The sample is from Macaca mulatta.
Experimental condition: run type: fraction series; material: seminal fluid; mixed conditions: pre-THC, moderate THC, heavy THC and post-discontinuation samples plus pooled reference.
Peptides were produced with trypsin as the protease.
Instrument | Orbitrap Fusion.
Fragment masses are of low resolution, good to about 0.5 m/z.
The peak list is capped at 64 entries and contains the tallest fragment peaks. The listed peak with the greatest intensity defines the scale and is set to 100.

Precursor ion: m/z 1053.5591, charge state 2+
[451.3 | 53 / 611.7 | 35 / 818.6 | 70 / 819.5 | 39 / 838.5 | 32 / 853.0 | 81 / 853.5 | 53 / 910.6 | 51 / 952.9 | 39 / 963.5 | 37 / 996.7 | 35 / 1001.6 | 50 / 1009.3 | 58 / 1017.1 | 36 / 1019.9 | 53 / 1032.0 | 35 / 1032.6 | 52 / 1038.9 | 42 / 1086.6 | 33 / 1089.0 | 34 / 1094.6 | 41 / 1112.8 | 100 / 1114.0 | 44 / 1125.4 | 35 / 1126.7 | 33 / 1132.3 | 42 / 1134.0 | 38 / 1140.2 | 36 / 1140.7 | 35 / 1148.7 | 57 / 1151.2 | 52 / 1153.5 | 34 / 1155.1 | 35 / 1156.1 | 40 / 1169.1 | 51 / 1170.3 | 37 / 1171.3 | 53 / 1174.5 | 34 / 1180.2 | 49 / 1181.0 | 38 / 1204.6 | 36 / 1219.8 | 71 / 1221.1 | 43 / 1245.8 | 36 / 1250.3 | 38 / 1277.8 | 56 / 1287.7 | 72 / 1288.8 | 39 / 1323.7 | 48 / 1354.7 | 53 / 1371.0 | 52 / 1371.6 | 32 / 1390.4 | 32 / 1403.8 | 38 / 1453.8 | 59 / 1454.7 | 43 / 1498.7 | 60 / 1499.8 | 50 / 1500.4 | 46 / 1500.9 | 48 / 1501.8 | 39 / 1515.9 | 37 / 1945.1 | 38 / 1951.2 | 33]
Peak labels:
ion	m/z
y9	1287.7
b5	818.6
y1	451.3
b5 M+1	819.5
y9 M+1	1288.8
y11	1515.9
y7	1086.6
y5	838.5
Proposed sequence: (tmtpro)-GEVLDNSFTGGIC(cam)K(tmtpro) picked at isotope +1 (35%); alternatively other (65%)
Observed mass: 2105.104 Da (M+1 peak)